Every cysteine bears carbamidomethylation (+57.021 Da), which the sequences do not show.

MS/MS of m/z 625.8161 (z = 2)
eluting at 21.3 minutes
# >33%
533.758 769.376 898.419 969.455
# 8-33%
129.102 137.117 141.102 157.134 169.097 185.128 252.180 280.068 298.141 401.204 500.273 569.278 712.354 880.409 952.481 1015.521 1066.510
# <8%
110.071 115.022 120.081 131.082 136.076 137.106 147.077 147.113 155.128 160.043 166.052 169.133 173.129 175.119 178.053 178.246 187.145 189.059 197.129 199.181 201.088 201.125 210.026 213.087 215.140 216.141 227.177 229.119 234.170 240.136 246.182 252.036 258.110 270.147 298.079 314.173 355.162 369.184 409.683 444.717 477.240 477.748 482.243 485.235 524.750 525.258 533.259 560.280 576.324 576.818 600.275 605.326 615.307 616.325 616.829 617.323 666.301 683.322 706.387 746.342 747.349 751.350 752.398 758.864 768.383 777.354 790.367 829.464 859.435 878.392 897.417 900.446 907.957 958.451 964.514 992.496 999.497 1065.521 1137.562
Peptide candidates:
#1 IAPAEGPDVSER(+10) - secure
Modified residues: a heavy SILAC label on R12 | Formula: C46[13C]6H85N11[15N]4O20 | Theoretical neutral mass: 1249.6178 Da | Intensity explained: 60% | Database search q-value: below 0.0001 | Species: Homo sapiens | Residues the ladder does not order: none
Peak assignments: 141.102 [int(AP-CO)]; 157.134 [a2]; 169.097 [int(AP)]; 185.128 [b2]; 201.088 [int(AE)]; 213.087 [int(PD)]; 240.136 [int(APA)]; 258.110 [int(AEG)]; 298.141 [int(PAE)]; 314.173 [y2]; 355.162 [int(PAEG)]; 401.204 [y3]; 485.235 [y9++]; 500.273 [y4]; 524.750 [y10-H2O++]; 533.758 [y10++]; 569.278 [y11++]; 615.307 [y5]; 712.354 [y6]; 769.376 [y7]; 880.409 [y8-H2O]; 898.419 [y8]; 969.455 [y9]; 1066.510 [b11]

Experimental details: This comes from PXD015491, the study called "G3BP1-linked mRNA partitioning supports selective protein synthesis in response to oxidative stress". The sample derives from Homo sapiens. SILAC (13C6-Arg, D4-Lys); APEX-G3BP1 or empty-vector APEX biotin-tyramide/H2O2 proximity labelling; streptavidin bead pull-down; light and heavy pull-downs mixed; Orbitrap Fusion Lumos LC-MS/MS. Recorded for this sample: strain: PC-3; material: cells; extract: streptavidin pull-down of APEX-biotinylated proteins; silac mix: light empty-vector APEX control and heavy APEX-G3BP1. Digestion: trypsin. Mass spectrometer: Orbitrap Fusion Lumos. Fragmentation method: HCD.